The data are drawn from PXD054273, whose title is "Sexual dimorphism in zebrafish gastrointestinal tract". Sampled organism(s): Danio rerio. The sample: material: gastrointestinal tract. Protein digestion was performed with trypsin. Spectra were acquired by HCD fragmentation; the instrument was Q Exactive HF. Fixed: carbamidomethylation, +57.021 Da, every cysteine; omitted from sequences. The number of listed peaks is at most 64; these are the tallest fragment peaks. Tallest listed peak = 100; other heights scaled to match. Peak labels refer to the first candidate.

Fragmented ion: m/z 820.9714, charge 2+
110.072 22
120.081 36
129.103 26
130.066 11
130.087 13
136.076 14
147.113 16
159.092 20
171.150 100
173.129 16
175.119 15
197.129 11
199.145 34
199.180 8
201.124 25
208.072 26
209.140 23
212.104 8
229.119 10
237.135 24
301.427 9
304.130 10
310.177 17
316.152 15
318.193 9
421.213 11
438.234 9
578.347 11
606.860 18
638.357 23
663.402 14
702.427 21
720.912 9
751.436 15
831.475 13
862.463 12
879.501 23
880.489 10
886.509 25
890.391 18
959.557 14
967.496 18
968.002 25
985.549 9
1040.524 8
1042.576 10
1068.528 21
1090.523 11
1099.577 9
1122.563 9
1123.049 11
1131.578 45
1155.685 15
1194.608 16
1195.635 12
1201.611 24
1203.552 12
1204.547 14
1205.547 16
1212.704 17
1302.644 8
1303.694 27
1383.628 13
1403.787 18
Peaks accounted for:
120.08,immonium F
173.13,a2+
175.12,y1+
201.12,b2+
316.15,b3+
578.35,y10++
606.86,y11++
663.40,y12++
702.43,y6+
720.91,y13++
831.48,y7+
959.56,y8+
1155.69,y10+
1212.70,y11+
Putative peptide: SLDLGPVKEPLGFIR 99%
PTMs: none | Molecular formula: C76H125N19O21 | Monoisotopic mass: 1639.9297 Da | Mass error: -0.9 ppm | Bond coverage: 8 of 14 | Protein match: Synaptophysin-like 2a (sypl2a, F1Q7F9) | Location: 12-26 | Precursor neutral mass: 1639.928 Da | Order not shown by the fragments: S1-L2, P6-V7, P10-I14